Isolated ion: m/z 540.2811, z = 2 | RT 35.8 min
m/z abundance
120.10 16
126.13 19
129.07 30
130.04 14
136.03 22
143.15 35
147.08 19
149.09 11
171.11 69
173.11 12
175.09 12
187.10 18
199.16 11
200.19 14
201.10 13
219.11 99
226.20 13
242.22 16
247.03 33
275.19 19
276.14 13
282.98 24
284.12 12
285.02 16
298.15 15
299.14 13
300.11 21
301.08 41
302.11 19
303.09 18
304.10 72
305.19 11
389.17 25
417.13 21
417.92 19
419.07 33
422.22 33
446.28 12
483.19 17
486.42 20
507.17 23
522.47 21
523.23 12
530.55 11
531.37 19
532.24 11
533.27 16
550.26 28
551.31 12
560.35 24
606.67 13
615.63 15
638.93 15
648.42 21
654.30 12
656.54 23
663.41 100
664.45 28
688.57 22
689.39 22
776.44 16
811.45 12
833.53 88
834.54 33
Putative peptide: DMGIIQFQK
ID confidence: 99%
Close rivals: n/a
Calculated mass: 1078.5481 Da
Precursor error: -0.4 ppm
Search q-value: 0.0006
Source protein: Transcriptional regulator, Crp/Fnr family (Ccel_1360, B8I1B6)
Protein positions: 210-218
Species: Ruminiclostridium cellulolyticum
Precursor neutral mass: 1078.548 Da
Assignments: imm(F) at 120.10, y1-H2O at 129.07, y1 at 147.08, a2 at 219.11, b2 at 247.03, y2 at 275.19, b3 at 304.10, b4 at 417.13, y3 at 422.22, prec-H2O²⁺ at 531.37, y4-NH3 at 533.27, y4 at 550.26, y4 M+1 at 551.31, y5 at 663.41, y5 M+1 at 664.45, y6 at 776.44, y7 at 833.53, y7 M+1 at 834.54

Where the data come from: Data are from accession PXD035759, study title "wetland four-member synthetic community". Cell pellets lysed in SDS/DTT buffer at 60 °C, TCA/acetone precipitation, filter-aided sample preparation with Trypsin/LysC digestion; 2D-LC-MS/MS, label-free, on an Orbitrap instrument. Experimental condition: organism: Ruminiclostridium cellulolyticum + Desulfovibrio vulgaris + Methanospirillum hungatei + Methanosaeta concilii; strain: H10 + Hildenborough + JF-1 + GP6; material: cells (quad-culture cell pellet); medium: modified VM medium with 10 g/L cellulose. The proteins had been digested by trypsin. Precursors were fragmented using HCD; instrument: LTQ Orbitrap Elite. The fragment scans are low resolution (about ±0.5 m/z).